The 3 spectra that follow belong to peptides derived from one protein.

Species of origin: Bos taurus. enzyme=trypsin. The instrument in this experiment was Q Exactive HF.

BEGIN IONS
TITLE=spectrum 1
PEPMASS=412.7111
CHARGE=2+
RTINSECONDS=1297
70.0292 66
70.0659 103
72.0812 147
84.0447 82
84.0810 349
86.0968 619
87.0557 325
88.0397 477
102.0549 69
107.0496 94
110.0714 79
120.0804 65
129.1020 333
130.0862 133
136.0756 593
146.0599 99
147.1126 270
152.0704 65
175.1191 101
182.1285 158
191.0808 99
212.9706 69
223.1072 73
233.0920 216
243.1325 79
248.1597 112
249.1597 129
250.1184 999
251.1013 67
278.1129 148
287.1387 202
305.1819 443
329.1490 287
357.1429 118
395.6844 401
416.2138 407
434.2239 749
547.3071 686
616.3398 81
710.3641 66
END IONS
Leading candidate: NYIEGTK
Match confidence: confident, 99%
What each peak is: immonium E-H2O at 84.04, immonium K-NH3 at 84.08, immonium L/I at 86.10, a1 at 87.06, immonium E at 102.05, y1-H2O at 129.10, y1-NH3 at 130.09, immonium Y at 136.08, y1 at 147.11, internal-IE at 243.13, y2 at 248.16, a2 at 250.12, b2 at 278.11, y3 at 305.18, y4-H2O at 416.21, y4 at 434.22, y5 at 547.31, y6 at 710.36

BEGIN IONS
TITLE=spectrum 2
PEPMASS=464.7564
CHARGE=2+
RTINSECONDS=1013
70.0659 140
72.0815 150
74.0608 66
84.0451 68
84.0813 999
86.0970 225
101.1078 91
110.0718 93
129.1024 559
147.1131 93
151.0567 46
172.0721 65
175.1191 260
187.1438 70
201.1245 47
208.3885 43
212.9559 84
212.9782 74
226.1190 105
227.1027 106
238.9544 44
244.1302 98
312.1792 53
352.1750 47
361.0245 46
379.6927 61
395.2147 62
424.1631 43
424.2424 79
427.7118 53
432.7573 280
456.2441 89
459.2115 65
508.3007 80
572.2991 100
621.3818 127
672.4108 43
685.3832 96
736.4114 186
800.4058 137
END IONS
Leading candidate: KDILM[+15.9949]HR
Match confidence: confident, 99%
What each peak is: immonium K-NH3 at 84.08, immonium L/I at 86.10, a1 at 101.11, immonium H at 110.07, y1 at 175.12, b2-H2O at 226.12, b2-NH3 at 227.10, b2 at 244.13, y2 at 312.18, y3-CH4SO at 395.21, precursor-CH4SO 2+ at 432.76, precursor-NH3 2+ at 456.24, y3 at 459.21, y4-CH4SO at 508.30, y4 at 572.30, y5-CH4SO at 621.38, y5 at 685.38, y6-CH4SO at 736.41, y6 at 800.41

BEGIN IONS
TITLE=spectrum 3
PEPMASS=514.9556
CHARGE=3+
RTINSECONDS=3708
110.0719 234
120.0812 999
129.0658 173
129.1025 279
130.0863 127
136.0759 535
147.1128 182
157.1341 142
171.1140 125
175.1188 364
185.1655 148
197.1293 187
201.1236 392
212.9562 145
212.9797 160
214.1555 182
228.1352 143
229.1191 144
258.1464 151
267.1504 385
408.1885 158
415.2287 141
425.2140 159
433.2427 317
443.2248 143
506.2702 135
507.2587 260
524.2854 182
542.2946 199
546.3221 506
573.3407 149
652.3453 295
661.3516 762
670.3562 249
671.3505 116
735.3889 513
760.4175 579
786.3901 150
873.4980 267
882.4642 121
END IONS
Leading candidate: QLGGSVQLVDIGTQK
Match confidence: confident, 99%
What each peak is: y1-H2O at 129.10, y1-NH3 at 130.09, y1 at 147.11, internal-LG at 171.11, internal-DI-CO at 201.12, a2 at 214.16, internal-VQ at 228.14, internal-DI at 229.12, y2-NH3 at 258.15, y4-H2O at 415.23, b5-H2O at 425.21, y4 at 433.24, b5 at 443.22, b6-H2O at 524.29, b6 at 542.29, y5 at 546.32, b7-H2O at 652.35, y6 at 661.35, b7 at 670.36, y7 at 760.42, y8 at 873.50

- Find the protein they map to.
  Cytosolic non-specific dipeptidase (CNDP2, Q3ZC84).

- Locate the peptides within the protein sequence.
  QLGGSVQLVDIGTQK (54-68), KDILMHR (302-308), NYIEGTK (455-461).

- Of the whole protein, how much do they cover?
  29 of the 475 residues, or 6%.